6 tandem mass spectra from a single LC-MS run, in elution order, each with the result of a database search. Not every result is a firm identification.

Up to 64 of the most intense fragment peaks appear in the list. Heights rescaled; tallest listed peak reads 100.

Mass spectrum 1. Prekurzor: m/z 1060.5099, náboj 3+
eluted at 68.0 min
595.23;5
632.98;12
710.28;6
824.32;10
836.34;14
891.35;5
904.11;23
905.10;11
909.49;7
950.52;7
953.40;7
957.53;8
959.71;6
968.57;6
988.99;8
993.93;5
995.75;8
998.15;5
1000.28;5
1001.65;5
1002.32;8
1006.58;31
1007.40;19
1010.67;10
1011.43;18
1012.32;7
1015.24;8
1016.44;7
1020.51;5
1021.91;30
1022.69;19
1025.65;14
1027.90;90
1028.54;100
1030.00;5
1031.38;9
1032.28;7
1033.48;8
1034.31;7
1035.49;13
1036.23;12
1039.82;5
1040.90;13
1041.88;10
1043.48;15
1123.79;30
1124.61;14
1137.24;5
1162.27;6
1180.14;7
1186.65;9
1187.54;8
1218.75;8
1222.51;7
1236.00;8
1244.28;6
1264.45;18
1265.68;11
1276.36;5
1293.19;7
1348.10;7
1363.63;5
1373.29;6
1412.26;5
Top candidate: ITNHEDGS(ph)PVNEPNETTPLTEPEKLPLK
Reliability: fairly high, 90%
Next best: none in contention
PTMs: phosphorylation on S8 | Elemental formula: C134H216N35O52P | Calculated monoisotopic mass: 3178.5071 Da | Precursor mass error: +0.2 ppm | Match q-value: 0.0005 | Stretches of unproven order: I1-E5, G7-S8, N11-E12, P13-T17, L19-T20, P22-K28
Marked peaks:
595.23;5 b5
632.98;12 y11++
710.28;6 unknown
824.32;10 y7
836.34;14 b8-H3PO4
891.35;5 unknown
904.11;23 y16++ or b24+++
905.10;11 unknown
909.49;7 b17-H3PO4++
950.52;7 unknown
953.40;7 y8
957.53;8 unknown
959.71;6 unknown
968.57;6 unknown
988.99;8 unknown
993.93;5 unknown
995.75;8 unknown
998.15;5 unknown
1000.28;5 unknown
1001.65;5 unknown
1002.32;8 unknown
1006.58;31 b18++
1007.40;19 unknown
1010.67;10 unknown
1011.43;18 unknown
1012.32;7 unknown
1015.24;8 unknown
1016.44;7 unknown
1020.51;5 unknown
1021.91;30 unknown
1022.69;19 unknown
1025.65;14 y18++
1027.90;90 prec-H3PO4+++
1028.54;100 unknown
1030.00;5 unknown
1031.38;9 b9
1032.28;7 unknown
1033.48;8 unknown
1034.31;7 unknown
1035.49;13 unknown
1036.23;12 unknown
1039.82;5 unknown
1040.90;13 unknown
1041.88;10 unknown
1043.48;15 unknown
1123.79;30 y20++
1124.61;14 unknown
1137.24;5 unknown
1162.27;6 unknown
1180.14;7 unknown
1186.65;9 y22-H3PO4++
1187.54;8 unknown
1218.75;8 unknown
1222.51;7 unknown
1236.00;8 y22++
1244.28;6 unknown
1264.45;18 y11
1265.68;11 unknown
1276.36;5 unknown
1293.19;7 y23++
1348.10;7 unknown
1363.63;5 unknown
1373.29;6 b12
1412.26;5 unknown

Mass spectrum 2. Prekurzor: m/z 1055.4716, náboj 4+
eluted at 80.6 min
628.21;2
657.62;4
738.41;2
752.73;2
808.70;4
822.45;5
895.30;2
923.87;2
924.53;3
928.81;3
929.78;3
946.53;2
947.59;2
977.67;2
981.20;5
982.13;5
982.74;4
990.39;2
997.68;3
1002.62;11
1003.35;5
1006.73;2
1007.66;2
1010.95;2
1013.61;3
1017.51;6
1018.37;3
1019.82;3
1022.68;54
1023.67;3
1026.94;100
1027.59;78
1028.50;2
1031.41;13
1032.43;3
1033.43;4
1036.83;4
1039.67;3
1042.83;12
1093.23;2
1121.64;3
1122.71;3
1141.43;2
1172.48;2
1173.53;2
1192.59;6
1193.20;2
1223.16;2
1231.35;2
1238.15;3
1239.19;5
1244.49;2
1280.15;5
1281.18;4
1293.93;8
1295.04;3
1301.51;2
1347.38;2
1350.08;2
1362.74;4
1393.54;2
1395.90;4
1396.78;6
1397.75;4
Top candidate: QS(ph)PDHPTLGASVLHITENGPTEVDYSPSDIQDSSLS(ph)HK
Reliability: very low, 15%
Next best: QS(ph)PDHPTLGASVLHITENGPTEVDYS(ph)PSDIQDSSLSHK (very low, 15%); QS(ph)PDHPTLGASVLHITENGPTEVDYSPSDIQDSS(ph)LSHK (very low, 15%); QS(ph)PDHPTLGASVLHITENGPTEVDYSPSDIQDS(ph)SLSHK (very low, 15%)
Marked peaks, taking the likeliest candidate:
628.21;2 unknown
657.62;4 unknown
738.41;2 y6
752.73;2 unknown
808.70;4 unknown
822.45;5 unknown
895.30;2 unknown
923.87;2 unknown
924.53;3 unknown
928.81;3 unknown
929.78;3 unknown
946.53;2 unknown
947.59;2 unknown
977.67;2 unknown
981.20;5 unknown
982.13;5 unknown
982.74;4 unknown
990.39;2 unknown
997.68;3 unknown
1002.62;11 unknown
1003.35;5 unknown
1006.73;2 unknown
1007.66;2 unknown
1010.95;2 unknown
1013.61;3 unknown
1017.51;6 b20-H3PO4++
1018.37;3 unknown
1019.82;3 unknown
1022.68;54 unknown
1023.67;3 unknown
1026.94;100 unknown
1027.59;78 unknown
1028.50;2 unknown
1031.41;13 prec-H3PO4++++
1032.43;3 unknown
1033.43;4 unknown
1036.83;4 unknown
1039.67;3 unknown
1042.83;12 b29+++
1093.23;2 unknown
1121.64;3 y20++
1122.71;3 unknown
1141.43;2 unknown
1172.48;2 b12-H3PO4
1173.53;2 unknown
1192.59;6 unknown
1193.20;2 unknown
1223.16;2 unknown
1231.35;2 unknown
1238.15;3 unknown
1239.19;5 unknown
1244.49;2 unknown
1280.15;5 unknown
1281.18;4 unknown
1293.93;8 unknown
1295.04;3 unknown
1301.51;2 unknown
1347.38;2 unknown
1350.08;2 unknown
1362.74;4 unknown
1393.54;2 y12
1395.90;4 unknown
1396.78;6 unknown
1397.75;4 unknown

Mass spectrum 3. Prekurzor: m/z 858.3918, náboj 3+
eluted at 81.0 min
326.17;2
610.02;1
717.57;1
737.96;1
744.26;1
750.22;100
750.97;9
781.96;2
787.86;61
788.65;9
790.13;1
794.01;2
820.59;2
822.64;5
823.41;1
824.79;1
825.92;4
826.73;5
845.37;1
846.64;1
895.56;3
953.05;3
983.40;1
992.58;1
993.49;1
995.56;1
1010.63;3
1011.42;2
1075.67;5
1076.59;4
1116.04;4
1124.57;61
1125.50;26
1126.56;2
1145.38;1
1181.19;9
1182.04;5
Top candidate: LVLPMDDSEPALNSLDDTRHS(ph)PA
Reliability: low, 55%
Next best: LVLPMDDSEPALNS(ph)LDDTRHSPA (very low, 20%); LVLPMDDS(ph)EPALNSLDDTRHSPA (very low, 10%); LVLPMDDSEPALNSLDDT(ph)RHSPA (very low, 5%)
Marked peaks, taking the likeliest candidate:
326.17;2 b3
610.02;1 unknown
717.57;1 unknown
737.96;1 unknown
744.26;1 unknown
750.22;100 y20+++
750.97;9 unknown
781.96;2 unknown
787.86;61 unknown
788.65;9 unknown
790.13;1 unknown
794.01;2 unknown
820.59;2 unknown
822.64;5 unknown
823.41;1 unknown
824.79;1 unknown
825.92;4 prec-H3PO4+++
826.73;5 unknown
845.37;1 unknown
846.64;1 unknown
895.56;3 y16++
953.05;3 y17++
983.40;1 unknown
992.58;1 unknown
993.49;1 unknown
995.56;1 unknown
1010.63;3 y18++
1011.42;2 unknown
1075.67;5 y20-H3PO4++
1076.59;4 unknown
1116.04;4 unknown
1124.57;61 y20++
1125.50;26 unknown
1126.56;2 unknown
1145.38;1 unknown
1181.19;9 y21++
1182.04;5 unknown

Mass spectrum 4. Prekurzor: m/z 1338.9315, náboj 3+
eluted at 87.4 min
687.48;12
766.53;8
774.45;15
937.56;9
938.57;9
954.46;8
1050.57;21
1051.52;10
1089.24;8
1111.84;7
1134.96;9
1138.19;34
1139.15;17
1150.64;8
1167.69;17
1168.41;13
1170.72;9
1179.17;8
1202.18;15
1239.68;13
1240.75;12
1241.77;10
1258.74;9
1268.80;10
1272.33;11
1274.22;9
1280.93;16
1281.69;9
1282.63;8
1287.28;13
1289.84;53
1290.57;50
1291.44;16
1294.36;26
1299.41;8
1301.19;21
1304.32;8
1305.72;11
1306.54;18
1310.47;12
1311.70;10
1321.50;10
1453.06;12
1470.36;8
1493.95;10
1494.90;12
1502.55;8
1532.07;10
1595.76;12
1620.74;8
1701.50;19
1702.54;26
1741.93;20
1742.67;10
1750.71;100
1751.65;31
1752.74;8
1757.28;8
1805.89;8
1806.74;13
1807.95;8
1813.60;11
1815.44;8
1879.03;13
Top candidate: DSALEPVNGEVMDAALKPSLTTEDEDSTS(ph)EGLEEDLK
Reliability: low, 40%
Next best: DSALEPVNGEVMDAALKPSLTTEDEDS(ph)TSEGLEEDLK (very low, 20%); DSALEPVNGEVMDAALKPSLTTEDEDST(ph)SEGLEEDLK (very low, 10%); DSALEPVNGEVMDAALKPS(ph)LTTEDEDSTSEGLEEDLK (very low, 5%)
Marked peaks, taking the likeliest candidate:
687.48;12 unknown
766.53;8 y13++
774.45;15 unknown
937.56;9 unknown
938.57;9 unknown
954.46;8 unknown
1050.57;21 unknown
1051.52;10 unknown
1089.24;8 unknown
1111.84;7 unknown
1134.96;9 unknown
1138.19;34 y20++
1139.15;17 unknown
1150.64;8 unknown
1167.69;17 unknown
1168.41;13 unknown
1170.72;9 unknown
1179.17;8 unknown
1202.18;15 y21++
1239.68;13 unknown
1240.75;12 unknown
1241.77;10 unknown
1258.74;9 y22++
1268.80;10 unknown
1272.33;11 unknown
1274.22;9 unknown
1280.93;16 unknown
1281.69;9 unknown
1282.63;8 unknown
1287.28;13 unknown
1289.84;53 unknown
1290.57;50 unknown
1291.44;16 unknown
1294.36;26 y23++
1299.41;8 unknown
1301.19;21 unknown
1304.32;8 unknown
1305.72;11 unknown
1306.54;18 prec-H3PO4+++
1310.47;12 unknown
1311.70;10 unknown
1321.50;10 unknown
1453.06;12 y26++ or y27-H3PO4++
1470.36;8 unknown
1493.95;10 unknown
1494.90;12 unknown
1502.55;8 y27++
1532.07;10 unknown
1595.76;12 unknown
1620.74;8 unknown
1701.50;19 y32-H3PO4++ or y31++
1702.54;26 unknown
1741.93;20 unknown
1742.67;10 unknown
1750.71;100 y32++
1751.65;31 unknown
1752.74;8 unknown
1757.28;8 unknown
1805.89;8 unknown
1806.74;13 unknown
1807.95;8 unknown
1813.60;11 unknown
1815.44;8 unknown
1879.03;13 unknown

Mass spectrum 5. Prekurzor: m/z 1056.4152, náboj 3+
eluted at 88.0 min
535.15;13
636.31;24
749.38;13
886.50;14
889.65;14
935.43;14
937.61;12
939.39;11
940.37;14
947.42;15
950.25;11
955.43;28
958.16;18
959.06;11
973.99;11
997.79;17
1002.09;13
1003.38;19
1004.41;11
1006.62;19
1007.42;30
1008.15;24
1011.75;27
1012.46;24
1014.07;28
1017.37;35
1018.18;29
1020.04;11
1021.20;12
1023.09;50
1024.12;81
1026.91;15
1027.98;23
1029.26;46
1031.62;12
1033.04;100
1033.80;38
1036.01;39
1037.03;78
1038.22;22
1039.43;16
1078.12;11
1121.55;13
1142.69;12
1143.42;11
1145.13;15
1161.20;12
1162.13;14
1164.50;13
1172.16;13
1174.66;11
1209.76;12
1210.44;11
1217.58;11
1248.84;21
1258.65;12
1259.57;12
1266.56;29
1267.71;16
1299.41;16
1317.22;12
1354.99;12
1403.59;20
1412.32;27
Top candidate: MNVPETMNEVLDM(ox)S(ph)DDEGEDAITGDTDK
Reliability: medium, 70%
Next best: MNVPETM(ox)NEVLDMS(ph)DDEGEDAITGDTDK (very low, 10%); M(ox)NVPETMNEVLDMS(ph)DDEGEDAITGDTDK (very low, 10%)
Marked peaks, taking the likeliest candidate:
535.15;13 y5
636.31;24 y6
749.38;13 y7
886.50;14 unknown
889.65;14 unknown
935.43;14 y9
937.61;12 unknown
939.39;11 unknown
940.37;14 unknown
947.42;15 unknown
950.25;11 unknown
955.43;28 y17++
958.16;18 unknown
959.06;11 unknown
973.99;11 unknown
997.79;17 unknown
1002.09;13 unknown
1003.38;19 unknown
1004.41;11 unknown
1006.62;19 unknown
1007.42;30 unknown
1008.15;24 unknown
1011.75;27 unknown
1012.46;24 unknown
1014.07;28 unknown
1017.37;35 unknown
1018.18;29 unknown
1020.04;11 unknown
1021.20;12 unknown
1023.09;50 unknown
1024.12;81 unknown
1026.91;15 unknown
1027.98;23 unknown
1029.26;46 unknown
1031.62;12 unknown
1033.04;100 unknown
1033.80;38 unknown
1036.01;39 unknown
1037.03;78 unknown
1038.22;22 unknown
1039.43;16 unknown
1078.12;11 unknown
1121.55;13 y11
1142.69;12 unknown
1143.42;11 unknown
1145.13;15 unknown
1161.20;12 b21-H3PO4++
1162.13;14 unknown
1164.50;13 unknown
1172.16;13 unknown
1174.66;11 unknown
1209.76;12 unknown
1210.44;11 unknown
1217.58;11 b22-H3PO4++
1248.84;21 y22++
1258.65;12 b11
1259.57;12 unknown
1266.56;29 b22++
1267.71;16 unknown
1299.41;16 unknown
1317.22;12 b23++
1354.99;12 unknown
1403.59;20 unknown
1412.32;27 y25++

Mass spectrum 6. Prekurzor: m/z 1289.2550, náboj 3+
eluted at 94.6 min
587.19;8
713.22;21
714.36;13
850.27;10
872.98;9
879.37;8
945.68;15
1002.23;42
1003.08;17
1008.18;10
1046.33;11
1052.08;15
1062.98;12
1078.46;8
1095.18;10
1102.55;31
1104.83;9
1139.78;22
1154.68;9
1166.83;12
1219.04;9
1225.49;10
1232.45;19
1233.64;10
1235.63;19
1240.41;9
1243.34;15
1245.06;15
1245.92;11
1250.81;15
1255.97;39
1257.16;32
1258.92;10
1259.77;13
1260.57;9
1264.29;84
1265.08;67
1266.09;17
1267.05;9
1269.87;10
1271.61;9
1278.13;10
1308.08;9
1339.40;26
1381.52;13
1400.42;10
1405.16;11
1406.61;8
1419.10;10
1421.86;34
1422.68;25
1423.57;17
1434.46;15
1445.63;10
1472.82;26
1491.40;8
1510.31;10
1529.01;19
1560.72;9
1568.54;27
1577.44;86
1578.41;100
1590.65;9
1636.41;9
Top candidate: (pyro)-QEESQQPLTDLSPAGVTVLGAFGDS(ph)PTPTPDHEEPR
Reliability: very low, 35%
Next best: (pyro)-QEESQQPLTDLSPAGVTVLGAFGDSPTPT(ph)PDHEEPR (very low, 30%); (pyro)-QEESQQPLTDLSPAGVTVLGAFGDSPT(ph)PTPDHEEPR (very low, 25%)
Marked peaks, taking the likeliest candidate:
587.19;8 unknown
713.22;21 b6
714.36;13 b6 13C
850.27;10 unknown
872.98;9 unknown
879.37;8 y7
945.68;15 unknown
1002.23;42 y18++
1003.08;17 unknown
1008.18;10 unknown
1046.33;11 unknown
1052.08;15 unknown
1062.98;12 unknown
1078.46;8 unknown
1095.18;10 unknown
1102.55;31 unknown
1104.83;9 unknown
1139.78;22 unknown
1154.68;9 unknown
1166.83;12 unknown
1219.04;9 unknown
1225.49;10 unknown
1232.45;19 unknown
1233.64;10 unknown
1235.63;19 unknown
1240.41;9 unknown
1243.34;15 unknown
1245.06;15 unknown
1245.92;11 unknown
1250.81;15 unknown
1255.97;39 unknown
1257.16;32 unknown
1258.92;10 unknown
1259.77;13 unknown
1260.57;9 unknown
1264.29;84 y24++
1265.08;67 unknown
1266.09;17 unknown
1267.05;9 unknown
1269.87;10 unknown
1271.61;9 unknown
1278.13;10 unknown
1308.08;9 y25++
1339.40;26 b12
1381.52;13 unknown
1400.42;10 unknown
1405.16;11 unknown
1406.61;8 unknown
1419.10;10 unknown
1421.86;34 y27++
1422.68;25 unknown
1423.57;17 unknown
1434.46;15 unknown
1445.63;10 unknown
1472.82;26 unknown
1491.40;8 unknown
1510.31;10 unknown
1529.01;19 y29++
1560.72;9 unknown
1568.54;27 unknown
1577.44;86 y30++
1578.41;100 unknown
1590.65;9 unknown
1636.41;9 unknown

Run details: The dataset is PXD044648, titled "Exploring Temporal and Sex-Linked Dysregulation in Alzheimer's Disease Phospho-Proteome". The sample originates from Mus musculus. Hippocampus lysed in 2% SDS with protease/phosphatase inhibitors, FASP digestion with LysC/trypsin, C18 desalting, TiO2 phosphopeptide enrichment; 300 ng injected, randomized; NanoAcquity UPLC with Orbitrap Elite LC-MS/MS. Conditions of this sample: material: hippocampus; time: 9 months of age; extract: TiO2-enriched phosphopeptides. The proteins underwent trypsin digestion. Instrument: LTQ Orbitrap Elite (fragmentation by CID). Fragment tolerance: 0.5 m/z.